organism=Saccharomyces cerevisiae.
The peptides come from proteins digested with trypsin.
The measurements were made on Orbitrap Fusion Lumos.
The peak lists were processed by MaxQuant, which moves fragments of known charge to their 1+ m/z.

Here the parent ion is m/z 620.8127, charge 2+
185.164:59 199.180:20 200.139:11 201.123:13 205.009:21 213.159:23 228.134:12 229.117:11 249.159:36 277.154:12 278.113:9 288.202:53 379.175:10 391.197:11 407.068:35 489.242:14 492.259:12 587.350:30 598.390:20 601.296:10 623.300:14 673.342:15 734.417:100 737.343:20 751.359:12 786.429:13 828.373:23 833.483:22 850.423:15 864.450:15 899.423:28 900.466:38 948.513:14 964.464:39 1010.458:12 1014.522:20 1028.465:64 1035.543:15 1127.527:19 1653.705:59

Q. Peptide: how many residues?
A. 10 amino acid residues.

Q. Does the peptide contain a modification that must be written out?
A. Yes, record oxidation on M9.

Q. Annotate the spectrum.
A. 379.175 is y3, 492.259 is y4, 623.300 is y5, 737.343 is y6, 850.423 is y7, 964.464 is y8, 1127.527 is y9, 277.154 is b2, 391.197 is b3, 673.342 is y6-CH4SO, 786.429 is y7-CH4SO, 900.466 is y8-CH4SO, 601.296 is b5-NH3, 249.159 is a2

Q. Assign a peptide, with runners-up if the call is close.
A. {"IYNLNMIGM(ox)R": "99%"}